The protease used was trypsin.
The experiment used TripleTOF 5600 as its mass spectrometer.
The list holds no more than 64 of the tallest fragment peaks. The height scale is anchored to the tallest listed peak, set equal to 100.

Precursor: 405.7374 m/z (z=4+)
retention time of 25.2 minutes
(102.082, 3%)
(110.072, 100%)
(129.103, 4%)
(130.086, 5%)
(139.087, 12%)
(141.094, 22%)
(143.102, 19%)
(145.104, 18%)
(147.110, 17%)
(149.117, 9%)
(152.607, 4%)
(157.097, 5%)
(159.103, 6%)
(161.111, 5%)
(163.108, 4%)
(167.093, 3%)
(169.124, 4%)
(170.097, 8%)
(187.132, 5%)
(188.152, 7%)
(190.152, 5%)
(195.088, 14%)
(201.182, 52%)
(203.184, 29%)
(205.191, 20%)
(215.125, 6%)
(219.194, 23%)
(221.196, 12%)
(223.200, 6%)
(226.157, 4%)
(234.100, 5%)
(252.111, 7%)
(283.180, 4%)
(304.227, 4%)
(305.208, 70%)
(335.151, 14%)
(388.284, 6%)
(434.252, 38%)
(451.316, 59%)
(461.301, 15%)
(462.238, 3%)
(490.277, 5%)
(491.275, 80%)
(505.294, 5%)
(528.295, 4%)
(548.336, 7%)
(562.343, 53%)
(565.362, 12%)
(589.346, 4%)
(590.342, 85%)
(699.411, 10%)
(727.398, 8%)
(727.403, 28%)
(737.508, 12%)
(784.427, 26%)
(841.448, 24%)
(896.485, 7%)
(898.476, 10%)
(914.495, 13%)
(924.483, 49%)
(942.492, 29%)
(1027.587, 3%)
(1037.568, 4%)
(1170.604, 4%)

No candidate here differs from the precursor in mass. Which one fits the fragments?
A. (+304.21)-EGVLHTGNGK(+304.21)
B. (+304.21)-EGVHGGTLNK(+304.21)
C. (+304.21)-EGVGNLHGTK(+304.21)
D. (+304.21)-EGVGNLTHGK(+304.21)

(+304.21)-EGVHGGTLNK(+304.21), candidate B.

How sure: secure
Fragment assignments: 110.072 H immonium; 590.342 b3; 491.275 b2; 451.316 y1; 562.343 a3; 924.483 b7-H2O; 434.252 b1; 942.492 b7; 727.403 b4; 784.427 b5; 841.448 b6; 195.088 internal HG; 914.495 a7; 565.362 y2; 699.411 a4; 252.111 internal HGG; 548.336 y2-NH3; 157.097 internal GV; 1037.568 b8-H2O; 129.103 internal GV-CO; 283.180 y2++; 528.295 b8++; 167.093 internal HG-CO